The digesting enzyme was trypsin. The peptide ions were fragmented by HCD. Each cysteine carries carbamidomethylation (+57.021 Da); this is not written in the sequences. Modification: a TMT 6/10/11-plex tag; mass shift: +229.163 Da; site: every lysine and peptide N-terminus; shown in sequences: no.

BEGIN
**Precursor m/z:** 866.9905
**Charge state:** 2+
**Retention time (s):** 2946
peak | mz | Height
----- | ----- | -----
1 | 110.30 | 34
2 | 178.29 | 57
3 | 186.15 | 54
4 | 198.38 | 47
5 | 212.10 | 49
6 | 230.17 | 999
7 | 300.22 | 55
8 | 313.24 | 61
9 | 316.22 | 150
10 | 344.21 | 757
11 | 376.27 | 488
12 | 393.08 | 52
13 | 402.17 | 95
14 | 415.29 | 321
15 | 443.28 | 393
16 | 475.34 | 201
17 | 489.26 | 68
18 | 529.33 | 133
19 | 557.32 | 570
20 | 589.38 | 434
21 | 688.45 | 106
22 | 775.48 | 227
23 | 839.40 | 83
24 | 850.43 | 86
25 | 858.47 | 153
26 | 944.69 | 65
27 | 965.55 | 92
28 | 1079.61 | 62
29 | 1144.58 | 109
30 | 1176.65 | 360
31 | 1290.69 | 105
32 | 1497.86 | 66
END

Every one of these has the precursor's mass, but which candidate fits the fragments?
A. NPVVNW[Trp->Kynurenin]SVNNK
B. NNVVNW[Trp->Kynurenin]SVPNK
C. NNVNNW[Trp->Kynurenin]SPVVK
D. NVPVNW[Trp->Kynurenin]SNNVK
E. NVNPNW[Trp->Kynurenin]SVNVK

Candidate E, NVNPNW[Trp->Kynurenin]SVNVK.

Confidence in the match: 90%
Peak identities:
  376.27 y1
  475.34 y2
  589.38 y3
  688.45 y4
  775.48 y5
  965.55 y6
  1079.61 y7
  1176.65 y8
  1290.69 y9
  344.21 b1
  443.28 b2
  557.32 b3
  1144.58 b8
  316.22 a1
  415.29 a2
  529.33 a3
  858.47 p-NH3++
  212.10 NP internal
  402.17 PNW[Trp->Kynurenin] internal
  230.17 intact tag